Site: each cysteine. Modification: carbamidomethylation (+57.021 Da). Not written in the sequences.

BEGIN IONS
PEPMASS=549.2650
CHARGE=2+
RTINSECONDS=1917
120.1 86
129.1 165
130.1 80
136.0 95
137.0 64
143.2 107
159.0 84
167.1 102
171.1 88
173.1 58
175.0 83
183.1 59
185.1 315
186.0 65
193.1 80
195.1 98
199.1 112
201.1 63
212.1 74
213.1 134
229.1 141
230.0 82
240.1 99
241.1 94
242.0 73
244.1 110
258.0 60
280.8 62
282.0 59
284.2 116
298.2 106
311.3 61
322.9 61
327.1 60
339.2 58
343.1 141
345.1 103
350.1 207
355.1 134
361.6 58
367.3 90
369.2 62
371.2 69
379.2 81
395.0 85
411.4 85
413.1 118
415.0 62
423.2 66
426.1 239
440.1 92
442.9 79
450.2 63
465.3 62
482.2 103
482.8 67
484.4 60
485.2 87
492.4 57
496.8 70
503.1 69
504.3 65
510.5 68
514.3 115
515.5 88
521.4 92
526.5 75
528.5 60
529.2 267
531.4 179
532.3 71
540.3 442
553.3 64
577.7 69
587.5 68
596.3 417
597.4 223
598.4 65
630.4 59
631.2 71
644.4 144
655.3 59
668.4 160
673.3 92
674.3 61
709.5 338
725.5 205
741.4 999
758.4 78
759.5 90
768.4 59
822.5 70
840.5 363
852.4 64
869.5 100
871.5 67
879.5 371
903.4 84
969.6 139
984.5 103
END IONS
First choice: LDQPDWTGR(+10.01), 99%
Modified residues: a heavy SILAC label on R9; Monoisotopic mass: 1096.5177 Da; Share of listed intensity explained: 26%; Bonds covered: 7 of 8; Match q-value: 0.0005; From protein: Adaptin ear-binding coat-associated protein 1 (NECAP1, Q8NC96); Protein positions: 38-46; Species: Homo sapiens; Measured neutral mass: 1096.515 Da; Stretches of unproven order: T7-G8
Labelled peaks: 185.1 y1; 343.1 y3; 529.2 y4; 644.4 y5; 741.4 y6; 371.2 y6++; 869.5 y7; 984.5 y8; 229.1 b2; 167.1 y1-H2O; 852.4 y7-NH3; 339.2 b3-H2O; 201.1 a2; 540.3 precursor-H2O++; 159.0 imm W

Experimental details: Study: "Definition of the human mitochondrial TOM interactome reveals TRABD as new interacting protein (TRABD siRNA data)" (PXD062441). Source species: Homo sapiens. Protein cleavage by trypsin. Setup: Orbitrap Ascend, HCD. Fragment masses are of low resolution, good to about 0.5 m/z.